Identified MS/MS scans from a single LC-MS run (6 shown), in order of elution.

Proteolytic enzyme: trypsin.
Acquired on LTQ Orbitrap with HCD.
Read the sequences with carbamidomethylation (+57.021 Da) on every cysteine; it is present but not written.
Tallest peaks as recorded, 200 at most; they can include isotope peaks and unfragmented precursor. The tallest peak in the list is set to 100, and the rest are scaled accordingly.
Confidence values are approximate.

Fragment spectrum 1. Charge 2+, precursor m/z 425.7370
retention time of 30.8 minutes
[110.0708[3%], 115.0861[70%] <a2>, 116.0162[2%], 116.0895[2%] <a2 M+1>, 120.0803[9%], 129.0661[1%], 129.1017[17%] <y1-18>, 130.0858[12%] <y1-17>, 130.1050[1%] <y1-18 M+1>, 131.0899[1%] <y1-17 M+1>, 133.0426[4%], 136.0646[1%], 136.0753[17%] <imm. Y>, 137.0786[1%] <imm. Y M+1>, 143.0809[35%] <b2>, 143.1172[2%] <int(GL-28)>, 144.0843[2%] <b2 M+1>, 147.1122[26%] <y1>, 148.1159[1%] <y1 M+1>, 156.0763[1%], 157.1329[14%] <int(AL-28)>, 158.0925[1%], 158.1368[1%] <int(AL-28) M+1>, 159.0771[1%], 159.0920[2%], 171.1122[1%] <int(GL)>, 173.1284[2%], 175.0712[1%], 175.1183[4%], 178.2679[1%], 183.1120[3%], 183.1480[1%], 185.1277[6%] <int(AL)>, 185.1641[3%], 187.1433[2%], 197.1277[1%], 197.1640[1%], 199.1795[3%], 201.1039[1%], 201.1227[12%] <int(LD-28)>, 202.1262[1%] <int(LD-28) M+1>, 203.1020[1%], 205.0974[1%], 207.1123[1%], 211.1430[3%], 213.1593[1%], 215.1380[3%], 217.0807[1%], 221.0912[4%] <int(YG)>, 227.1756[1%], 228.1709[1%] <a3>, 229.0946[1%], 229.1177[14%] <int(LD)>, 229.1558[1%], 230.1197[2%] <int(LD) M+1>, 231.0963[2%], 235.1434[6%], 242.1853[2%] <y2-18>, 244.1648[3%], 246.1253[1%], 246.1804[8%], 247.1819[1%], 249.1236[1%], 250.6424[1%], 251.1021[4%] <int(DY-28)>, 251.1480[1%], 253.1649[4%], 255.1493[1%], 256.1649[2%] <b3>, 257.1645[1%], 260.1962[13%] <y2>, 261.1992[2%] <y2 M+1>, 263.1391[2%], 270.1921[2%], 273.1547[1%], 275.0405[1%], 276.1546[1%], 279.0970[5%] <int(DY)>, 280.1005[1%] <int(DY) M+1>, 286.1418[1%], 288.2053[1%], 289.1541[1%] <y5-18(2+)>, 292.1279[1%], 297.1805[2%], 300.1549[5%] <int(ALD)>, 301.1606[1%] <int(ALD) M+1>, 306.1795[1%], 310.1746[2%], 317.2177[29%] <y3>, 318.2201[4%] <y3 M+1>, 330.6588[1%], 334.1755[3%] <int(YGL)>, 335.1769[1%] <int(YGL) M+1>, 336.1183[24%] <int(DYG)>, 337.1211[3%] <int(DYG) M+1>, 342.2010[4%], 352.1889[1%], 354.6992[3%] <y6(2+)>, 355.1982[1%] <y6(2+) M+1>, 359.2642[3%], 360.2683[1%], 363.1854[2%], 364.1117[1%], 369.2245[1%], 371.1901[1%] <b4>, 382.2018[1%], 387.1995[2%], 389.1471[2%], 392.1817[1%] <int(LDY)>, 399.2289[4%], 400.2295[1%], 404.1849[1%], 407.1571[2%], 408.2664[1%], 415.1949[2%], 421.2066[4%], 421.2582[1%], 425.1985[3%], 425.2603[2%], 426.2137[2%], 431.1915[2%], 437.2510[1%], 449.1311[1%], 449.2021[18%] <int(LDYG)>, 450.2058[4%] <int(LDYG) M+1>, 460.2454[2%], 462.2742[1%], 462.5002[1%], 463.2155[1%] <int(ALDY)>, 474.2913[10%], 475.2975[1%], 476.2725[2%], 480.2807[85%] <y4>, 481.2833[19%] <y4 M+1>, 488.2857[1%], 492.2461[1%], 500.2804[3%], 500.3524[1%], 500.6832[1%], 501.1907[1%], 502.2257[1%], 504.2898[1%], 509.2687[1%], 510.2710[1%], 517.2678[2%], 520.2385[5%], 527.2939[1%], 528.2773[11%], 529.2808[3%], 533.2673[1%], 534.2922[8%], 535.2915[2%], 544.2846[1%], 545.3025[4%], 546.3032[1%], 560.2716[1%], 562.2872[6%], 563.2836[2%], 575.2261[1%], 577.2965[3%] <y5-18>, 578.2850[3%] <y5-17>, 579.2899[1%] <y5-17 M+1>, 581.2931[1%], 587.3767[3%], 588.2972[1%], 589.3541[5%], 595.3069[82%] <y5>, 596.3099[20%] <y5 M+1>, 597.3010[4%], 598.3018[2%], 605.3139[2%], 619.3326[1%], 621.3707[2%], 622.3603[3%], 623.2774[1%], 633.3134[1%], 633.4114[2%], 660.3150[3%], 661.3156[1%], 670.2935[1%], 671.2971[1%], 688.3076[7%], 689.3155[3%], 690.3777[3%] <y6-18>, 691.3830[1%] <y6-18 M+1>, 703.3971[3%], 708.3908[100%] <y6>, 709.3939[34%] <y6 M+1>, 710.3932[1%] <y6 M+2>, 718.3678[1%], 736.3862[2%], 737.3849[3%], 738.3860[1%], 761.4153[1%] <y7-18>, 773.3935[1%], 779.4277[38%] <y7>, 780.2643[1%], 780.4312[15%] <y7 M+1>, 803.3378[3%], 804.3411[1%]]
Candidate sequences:
1) AALDYGLK: 0.99
Mass error: -0.2 ppm | Intensity explained: 73%

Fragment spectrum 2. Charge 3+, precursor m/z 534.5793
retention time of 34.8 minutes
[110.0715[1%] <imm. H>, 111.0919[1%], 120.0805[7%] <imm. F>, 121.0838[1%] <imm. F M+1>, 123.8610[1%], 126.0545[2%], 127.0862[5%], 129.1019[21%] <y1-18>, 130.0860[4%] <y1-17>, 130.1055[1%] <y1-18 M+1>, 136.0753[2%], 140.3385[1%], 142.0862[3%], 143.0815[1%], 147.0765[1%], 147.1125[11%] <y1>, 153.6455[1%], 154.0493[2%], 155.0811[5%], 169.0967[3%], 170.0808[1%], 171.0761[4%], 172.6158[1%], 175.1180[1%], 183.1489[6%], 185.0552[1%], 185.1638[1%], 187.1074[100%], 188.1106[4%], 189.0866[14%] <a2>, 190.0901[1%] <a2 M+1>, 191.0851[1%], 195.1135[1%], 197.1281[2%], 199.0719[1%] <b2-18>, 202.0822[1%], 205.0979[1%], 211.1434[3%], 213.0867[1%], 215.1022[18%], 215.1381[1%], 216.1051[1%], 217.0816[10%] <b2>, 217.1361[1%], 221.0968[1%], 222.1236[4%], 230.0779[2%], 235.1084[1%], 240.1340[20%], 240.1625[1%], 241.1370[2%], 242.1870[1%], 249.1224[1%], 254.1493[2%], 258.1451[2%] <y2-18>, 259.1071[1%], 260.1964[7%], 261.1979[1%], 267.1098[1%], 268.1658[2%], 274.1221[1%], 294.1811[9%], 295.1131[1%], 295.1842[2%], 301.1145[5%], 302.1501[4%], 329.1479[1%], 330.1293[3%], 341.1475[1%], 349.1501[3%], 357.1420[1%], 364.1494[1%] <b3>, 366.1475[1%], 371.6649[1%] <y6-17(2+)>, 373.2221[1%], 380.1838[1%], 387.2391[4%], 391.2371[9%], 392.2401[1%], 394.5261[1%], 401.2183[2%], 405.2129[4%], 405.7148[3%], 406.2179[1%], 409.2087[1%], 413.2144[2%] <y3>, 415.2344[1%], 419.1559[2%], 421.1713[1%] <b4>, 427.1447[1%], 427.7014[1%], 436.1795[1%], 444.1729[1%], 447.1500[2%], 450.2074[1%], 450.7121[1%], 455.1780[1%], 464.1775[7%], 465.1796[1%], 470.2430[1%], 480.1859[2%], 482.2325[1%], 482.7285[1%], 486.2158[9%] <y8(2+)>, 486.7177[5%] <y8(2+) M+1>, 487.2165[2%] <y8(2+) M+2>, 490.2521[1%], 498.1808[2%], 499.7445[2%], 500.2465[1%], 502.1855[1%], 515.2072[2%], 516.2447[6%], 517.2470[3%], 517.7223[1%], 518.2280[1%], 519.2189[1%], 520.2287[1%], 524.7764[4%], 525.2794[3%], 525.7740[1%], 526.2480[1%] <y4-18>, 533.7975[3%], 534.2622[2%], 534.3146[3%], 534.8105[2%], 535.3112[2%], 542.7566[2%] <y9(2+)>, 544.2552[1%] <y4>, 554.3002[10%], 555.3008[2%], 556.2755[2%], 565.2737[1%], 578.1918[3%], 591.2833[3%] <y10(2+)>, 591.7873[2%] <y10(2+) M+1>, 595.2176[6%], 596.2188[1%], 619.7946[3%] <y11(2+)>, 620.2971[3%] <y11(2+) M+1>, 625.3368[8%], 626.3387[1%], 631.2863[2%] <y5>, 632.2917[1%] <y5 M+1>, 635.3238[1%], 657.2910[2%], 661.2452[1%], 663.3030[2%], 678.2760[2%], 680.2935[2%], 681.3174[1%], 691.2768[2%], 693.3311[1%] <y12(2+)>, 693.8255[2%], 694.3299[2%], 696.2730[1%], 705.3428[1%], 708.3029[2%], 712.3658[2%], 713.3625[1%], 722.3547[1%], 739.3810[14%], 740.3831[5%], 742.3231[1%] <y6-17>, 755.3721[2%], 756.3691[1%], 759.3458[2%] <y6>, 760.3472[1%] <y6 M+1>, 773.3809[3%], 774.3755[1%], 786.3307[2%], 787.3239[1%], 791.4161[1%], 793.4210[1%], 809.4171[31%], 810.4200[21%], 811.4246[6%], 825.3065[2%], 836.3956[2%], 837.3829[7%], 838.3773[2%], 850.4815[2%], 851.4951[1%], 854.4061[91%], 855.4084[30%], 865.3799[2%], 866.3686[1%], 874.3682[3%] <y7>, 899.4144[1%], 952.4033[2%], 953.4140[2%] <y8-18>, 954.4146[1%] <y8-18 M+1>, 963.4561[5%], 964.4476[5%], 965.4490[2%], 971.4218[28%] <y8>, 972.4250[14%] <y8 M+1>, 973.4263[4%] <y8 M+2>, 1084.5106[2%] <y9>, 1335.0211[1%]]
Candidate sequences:
1) SEFGPLPDQSMHEK: 0.99
Mass error: -1.9 ppm | Intensity explained: 21%
Another precursor seems to contribute: DVDNAYMIK, charge 2, m/z 534.76; its peaks: b2 215.1022, y2 260.1964, b3 330.1293, y3 391.2371, b4 444.1729, b5 515.2072, y4 554.3002, y5 625.3368, b6 678.2760, y6 739.3810, y7 854.4061

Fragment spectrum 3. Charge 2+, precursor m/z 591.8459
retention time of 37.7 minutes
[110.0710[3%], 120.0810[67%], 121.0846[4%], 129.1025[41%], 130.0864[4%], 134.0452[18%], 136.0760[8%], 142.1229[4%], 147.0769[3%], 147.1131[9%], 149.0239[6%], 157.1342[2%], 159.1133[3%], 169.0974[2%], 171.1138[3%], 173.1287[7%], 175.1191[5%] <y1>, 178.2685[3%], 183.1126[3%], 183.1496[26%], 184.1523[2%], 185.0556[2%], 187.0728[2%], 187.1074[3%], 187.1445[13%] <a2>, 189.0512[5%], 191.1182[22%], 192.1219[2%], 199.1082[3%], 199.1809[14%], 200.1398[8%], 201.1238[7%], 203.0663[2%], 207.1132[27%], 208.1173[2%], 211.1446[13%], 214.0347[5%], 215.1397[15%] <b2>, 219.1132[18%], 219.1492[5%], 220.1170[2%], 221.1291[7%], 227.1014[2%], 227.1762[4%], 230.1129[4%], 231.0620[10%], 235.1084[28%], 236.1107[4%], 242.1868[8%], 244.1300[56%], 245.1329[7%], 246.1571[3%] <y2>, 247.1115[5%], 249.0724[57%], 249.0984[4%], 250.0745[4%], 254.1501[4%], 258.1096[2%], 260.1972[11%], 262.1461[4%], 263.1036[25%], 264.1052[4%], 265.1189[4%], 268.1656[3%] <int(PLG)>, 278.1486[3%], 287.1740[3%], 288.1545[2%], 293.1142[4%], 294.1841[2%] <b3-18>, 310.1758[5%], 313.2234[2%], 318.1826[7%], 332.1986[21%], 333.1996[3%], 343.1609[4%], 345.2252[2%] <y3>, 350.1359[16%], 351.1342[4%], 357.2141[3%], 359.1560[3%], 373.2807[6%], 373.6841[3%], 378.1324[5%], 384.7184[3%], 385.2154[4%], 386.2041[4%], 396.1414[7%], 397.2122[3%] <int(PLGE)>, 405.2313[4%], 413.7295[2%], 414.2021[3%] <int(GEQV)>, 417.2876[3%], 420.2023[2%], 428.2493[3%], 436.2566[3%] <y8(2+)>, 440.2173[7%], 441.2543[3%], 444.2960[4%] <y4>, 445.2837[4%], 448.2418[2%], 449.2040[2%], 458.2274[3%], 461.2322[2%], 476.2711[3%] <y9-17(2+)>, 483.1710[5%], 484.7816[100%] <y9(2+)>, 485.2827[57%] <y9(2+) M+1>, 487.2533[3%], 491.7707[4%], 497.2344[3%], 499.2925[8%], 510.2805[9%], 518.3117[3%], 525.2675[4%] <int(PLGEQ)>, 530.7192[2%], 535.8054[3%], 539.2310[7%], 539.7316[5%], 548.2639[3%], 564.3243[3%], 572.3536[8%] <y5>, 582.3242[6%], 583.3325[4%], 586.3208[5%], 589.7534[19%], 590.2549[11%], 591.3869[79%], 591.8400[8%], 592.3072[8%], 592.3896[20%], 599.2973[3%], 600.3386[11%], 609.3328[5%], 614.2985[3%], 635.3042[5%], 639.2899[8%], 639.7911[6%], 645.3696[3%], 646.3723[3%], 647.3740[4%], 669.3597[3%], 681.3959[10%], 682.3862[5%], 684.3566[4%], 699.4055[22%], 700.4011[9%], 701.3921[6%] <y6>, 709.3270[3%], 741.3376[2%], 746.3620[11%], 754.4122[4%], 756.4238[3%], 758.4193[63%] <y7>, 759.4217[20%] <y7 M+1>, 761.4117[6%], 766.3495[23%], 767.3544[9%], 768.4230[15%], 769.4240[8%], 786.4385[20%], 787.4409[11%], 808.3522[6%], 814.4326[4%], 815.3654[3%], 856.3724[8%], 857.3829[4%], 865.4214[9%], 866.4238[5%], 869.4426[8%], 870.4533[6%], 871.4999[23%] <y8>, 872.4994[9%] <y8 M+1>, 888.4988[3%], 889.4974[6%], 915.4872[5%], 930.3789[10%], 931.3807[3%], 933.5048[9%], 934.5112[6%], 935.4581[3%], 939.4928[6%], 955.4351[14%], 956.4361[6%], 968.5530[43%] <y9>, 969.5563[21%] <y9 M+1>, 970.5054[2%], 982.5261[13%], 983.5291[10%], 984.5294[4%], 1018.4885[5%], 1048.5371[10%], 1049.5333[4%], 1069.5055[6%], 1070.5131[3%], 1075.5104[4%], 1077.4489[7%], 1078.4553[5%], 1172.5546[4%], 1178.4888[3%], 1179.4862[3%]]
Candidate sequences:
1) LTPLGEQVVAR: 0.99
Mass error: +0.4 ppm | Intensity explained: 23%

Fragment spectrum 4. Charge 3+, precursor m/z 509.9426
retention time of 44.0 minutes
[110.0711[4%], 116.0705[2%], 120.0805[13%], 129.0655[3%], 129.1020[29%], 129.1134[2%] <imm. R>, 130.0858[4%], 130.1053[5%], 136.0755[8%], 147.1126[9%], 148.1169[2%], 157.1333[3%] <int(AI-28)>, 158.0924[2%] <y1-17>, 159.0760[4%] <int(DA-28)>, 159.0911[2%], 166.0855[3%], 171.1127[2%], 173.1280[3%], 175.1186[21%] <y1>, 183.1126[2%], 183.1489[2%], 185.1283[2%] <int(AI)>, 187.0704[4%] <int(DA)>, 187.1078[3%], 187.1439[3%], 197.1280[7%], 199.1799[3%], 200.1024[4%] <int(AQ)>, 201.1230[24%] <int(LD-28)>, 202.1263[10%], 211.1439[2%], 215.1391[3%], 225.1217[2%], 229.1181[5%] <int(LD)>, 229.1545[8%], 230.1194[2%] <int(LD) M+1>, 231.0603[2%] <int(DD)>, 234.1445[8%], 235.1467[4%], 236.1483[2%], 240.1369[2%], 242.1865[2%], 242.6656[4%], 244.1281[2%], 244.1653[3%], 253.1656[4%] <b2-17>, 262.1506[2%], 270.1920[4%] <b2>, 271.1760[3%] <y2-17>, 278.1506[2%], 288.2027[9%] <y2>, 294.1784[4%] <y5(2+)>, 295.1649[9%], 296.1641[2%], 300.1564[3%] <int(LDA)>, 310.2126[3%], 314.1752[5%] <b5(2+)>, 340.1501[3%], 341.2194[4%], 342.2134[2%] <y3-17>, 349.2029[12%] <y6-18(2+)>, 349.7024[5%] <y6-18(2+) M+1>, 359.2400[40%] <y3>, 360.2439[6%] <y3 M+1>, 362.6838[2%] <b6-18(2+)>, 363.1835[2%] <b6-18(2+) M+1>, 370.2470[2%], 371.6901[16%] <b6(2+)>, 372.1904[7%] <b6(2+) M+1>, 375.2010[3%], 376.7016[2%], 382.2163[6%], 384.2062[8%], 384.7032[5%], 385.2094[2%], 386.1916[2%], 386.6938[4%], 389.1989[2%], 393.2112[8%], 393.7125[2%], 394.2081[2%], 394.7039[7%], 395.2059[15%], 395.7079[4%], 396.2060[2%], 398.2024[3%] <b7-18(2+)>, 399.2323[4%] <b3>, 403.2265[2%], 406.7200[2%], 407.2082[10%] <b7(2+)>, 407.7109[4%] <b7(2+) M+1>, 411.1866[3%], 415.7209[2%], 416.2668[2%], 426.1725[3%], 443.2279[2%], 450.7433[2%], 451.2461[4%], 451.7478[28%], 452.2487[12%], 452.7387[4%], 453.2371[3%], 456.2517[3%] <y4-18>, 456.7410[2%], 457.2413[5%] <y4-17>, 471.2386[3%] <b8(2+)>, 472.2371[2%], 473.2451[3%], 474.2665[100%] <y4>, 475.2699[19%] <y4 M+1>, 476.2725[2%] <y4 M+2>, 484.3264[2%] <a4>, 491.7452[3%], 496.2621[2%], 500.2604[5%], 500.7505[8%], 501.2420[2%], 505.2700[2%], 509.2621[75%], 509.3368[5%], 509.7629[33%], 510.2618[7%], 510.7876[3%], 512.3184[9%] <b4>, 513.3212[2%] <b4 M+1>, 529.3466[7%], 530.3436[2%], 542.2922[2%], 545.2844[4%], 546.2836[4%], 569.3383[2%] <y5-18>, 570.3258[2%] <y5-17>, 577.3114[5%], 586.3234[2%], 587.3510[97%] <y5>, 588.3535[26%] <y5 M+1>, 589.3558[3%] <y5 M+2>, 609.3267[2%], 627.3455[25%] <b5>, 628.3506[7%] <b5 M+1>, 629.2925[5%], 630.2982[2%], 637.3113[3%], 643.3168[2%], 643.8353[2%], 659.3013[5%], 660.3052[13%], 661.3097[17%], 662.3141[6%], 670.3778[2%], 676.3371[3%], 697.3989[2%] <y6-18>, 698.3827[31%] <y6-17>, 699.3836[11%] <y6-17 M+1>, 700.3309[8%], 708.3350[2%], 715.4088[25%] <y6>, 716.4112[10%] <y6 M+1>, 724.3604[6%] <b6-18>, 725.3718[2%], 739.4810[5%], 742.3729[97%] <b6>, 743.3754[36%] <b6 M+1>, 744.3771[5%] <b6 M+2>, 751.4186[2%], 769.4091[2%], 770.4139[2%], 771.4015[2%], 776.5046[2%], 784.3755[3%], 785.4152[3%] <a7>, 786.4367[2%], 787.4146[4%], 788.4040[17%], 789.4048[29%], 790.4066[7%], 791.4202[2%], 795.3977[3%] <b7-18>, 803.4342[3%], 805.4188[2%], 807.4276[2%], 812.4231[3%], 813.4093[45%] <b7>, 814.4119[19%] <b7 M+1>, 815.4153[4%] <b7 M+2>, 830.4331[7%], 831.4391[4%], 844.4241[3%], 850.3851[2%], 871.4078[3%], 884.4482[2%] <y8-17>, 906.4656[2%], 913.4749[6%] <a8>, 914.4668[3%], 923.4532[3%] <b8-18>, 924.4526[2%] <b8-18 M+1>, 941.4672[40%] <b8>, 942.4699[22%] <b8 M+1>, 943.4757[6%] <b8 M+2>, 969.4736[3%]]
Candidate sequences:
1) IRELDDAQLDAIR: 0.99
Mass error: +0.5 ppm | Intensity explained: 57%

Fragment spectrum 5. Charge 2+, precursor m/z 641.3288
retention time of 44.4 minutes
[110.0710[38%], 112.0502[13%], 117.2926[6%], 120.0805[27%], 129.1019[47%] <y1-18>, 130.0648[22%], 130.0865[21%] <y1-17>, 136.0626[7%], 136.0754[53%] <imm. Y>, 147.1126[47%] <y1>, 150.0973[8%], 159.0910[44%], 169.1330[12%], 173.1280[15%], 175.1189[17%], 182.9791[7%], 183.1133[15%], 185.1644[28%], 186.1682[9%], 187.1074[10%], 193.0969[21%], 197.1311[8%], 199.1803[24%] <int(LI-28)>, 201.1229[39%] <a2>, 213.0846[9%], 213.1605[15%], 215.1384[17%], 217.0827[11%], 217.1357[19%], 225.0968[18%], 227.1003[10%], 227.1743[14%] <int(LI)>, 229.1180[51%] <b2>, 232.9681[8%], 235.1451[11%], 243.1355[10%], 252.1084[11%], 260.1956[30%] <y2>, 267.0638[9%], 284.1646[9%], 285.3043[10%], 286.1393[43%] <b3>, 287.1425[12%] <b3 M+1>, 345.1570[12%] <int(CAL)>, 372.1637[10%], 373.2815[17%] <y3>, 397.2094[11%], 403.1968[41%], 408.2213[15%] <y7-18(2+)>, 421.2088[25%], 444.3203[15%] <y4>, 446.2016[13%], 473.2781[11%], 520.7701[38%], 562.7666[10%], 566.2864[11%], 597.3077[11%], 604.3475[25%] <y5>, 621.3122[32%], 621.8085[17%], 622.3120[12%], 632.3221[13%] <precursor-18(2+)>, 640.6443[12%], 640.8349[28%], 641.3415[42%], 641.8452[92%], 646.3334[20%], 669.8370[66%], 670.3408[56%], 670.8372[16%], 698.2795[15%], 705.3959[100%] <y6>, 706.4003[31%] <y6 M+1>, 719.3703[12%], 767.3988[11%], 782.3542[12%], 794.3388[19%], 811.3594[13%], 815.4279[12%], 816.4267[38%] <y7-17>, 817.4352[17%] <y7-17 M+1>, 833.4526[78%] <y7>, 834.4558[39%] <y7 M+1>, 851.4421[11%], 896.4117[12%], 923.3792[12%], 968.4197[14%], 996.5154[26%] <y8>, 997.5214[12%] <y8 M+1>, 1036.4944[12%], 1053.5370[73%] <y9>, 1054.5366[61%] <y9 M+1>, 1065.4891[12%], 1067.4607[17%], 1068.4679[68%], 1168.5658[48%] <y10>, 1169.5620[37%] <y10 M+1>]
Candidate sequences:
1) LDGYQTCALIK: 0.99
Mass error: -0.3 ppm | Intensity explained: 44%

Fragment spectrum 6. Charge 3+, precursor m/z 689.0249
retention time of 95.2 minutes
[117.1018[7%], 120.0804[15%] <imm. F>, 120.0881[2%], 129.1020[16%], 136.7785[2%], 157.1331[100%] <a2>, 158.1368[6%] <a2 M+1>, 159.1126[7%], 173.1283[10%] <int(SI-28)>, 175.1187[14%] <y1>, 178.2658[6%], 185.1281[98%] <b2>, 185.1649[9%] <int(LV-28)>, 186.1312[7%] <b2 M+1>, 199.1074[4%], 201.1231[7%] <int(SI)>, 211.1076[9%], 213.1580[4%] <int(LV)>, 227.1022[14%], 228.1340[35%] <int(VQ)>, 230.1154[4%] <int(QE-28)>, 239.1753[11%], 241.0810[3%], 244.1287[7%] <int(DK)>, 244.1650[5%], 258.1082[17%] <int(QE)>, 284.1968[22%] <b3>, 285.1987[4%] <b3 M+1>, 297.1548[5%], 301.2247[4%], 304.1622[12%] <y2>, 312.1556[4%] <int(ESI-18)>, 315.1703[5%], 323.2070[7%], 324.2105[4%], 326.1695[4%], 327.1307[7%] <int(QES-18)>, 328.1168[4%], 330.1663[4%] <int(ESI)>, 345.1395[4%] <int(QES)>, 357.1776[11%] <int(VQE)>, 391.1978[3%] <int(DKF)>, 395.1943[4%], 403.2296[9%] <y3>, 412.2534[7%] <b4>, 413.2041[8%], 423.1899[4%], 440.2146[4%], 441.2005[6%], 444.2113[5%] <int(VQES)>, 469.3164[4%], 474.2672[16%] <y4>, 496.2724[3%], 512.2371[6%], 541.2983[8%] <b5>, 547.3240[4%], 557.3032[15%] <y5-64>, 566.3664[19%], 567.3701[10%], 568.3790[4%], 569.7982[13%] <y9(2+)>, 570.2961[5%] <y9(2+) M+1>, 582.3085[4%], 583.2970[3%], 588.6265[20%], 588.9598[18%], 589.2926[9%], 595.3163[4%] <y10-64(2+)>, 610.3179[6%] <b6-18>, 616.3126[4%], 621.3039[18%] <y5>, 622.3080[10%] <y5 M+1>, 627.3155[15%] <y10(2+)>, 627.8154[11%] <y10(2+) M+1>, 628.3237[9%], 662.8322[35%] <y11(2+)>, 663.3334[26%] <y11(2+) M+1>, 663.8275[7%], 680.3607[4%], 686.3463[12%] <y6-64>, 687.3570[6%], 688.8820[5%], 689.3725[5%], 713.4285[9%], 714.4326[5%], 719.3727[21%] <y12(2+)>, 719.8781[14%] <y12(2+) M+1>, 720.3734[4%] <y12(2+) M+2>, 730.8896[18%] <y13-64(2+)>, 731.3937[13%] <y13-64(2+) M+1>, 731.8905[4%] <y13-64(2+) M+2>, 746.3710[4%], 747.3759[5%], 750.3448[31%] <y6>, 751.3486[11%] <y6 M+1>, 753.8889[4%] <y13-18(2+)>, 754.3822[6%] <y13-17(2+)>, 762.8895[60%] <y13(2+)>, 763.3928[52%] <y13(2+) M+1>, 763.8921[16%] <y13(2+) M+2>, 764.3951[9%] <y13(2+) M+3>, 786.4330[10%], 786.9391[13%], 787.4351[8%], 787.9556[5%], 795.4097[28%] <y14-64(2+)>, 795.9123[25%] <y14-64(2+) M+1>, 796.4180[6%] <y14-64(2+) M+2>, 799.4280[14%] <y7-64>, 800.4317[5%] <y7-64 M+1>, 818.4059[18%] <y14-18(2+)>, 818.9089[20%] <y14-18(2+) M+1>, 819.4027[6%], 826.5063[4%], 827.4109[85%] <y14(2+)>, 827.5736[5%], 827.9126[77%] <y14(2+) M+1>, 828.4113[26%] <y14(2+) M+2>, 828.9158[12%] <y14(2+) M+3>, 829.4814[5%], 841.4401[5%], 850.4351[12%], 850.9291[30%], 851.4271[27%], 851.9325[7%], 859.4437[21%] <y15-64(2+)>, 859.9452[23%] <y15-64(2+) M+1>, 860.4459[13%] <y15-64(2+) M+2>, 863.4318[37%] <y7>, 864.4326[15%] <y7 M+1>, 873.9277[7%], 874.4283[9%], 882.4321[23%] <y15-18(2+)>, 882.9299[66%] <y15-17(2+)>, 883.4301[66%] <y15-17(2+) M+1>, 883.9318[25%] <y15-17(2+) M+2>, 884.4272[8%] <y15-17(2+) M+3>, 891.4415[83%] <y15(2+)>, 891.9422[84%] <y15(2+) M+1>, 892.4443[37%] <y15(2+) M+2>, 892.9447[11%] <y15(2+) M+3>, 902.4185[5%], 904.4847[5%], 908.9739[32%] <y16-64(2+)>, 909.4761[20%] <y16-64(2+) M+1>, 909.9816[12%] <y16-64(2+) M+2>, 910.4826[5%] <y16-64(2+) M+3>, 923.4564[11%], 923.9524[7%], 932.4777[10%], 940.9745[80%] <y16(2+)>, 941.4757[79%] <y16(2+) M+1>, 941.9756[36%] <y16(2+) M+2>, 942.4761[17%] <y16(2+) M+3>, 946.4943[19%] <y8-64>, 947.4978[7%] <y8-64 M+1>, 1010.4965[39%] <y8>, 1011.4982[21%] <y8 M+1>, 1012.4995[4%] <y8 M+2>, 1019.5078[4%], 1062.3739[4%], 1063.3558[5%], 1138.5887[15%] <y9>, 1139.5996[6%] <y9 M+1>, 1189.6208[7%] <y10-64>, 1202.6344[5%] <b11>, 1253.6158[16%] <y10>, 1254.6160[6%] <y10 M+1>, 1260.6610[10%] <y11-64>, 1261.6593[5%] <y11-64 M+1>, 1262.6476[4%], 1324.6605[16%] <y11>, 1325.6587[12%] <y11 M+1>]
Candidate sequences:
1) ALVQESIADKFLEM(ox)AVER: 0.99
Mass error: -1.6 ppm | Intensity explained: 81%